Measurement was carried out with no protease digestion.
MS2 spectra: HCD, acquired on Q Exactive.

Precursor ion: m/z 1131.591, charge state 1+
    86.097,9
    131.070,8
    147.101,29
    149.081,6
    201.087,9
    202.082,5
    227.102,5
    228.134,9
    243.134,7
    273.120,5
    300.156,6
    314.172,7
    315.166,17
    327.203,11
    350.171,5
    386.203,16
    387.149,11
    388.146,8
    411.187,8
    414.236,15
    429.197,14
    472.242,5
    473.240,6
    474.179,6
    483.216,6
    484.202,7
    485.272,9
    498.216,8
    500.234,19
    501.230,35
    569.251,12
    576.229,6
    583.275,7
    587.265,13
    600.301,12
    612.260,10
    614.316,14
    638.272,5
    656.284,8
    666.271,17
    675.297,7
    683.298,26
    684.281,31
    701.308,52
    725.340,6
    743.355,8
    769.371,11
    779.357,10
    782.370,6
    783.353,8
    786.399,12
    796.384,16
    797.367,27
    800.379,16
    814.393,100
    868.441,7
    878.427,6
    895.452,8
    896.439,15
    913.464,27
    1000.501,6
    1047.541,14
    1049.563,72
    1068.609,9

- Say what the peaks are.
  201.09 b2 +AE; 314.17 b3 +I; 429.20 b4 +D; 500.23 b5 +A; 587.27 b6 +S; 701.31 b7 +N; 814.39 b8 +I; 913.46 b9 +V; 1000.50 b10 +S; 569.25 b6-H2O; 683.30 b7-H2O; 684.28 b7-NH3; 796.38 b8-H2O; 797.37 b8-NH3; 895.45 b9-H2O; 896.44 b9-NH3; 472.24 a5; 786.40 a8; 202.08 internal-SN; 228.13 internal-NI; 243.13 internal-EI; 273.12 internal-ASN; 300.16 internal-IDA; 315.17 internal-SNI; 327.20 internal-NIV; 386.20 internal-ASNI; 388.15 internal-DASN; 414.24 internal-SNIV; 86.10 L/I immonium

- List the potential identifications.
  AEIDASNIVSL
How sure: high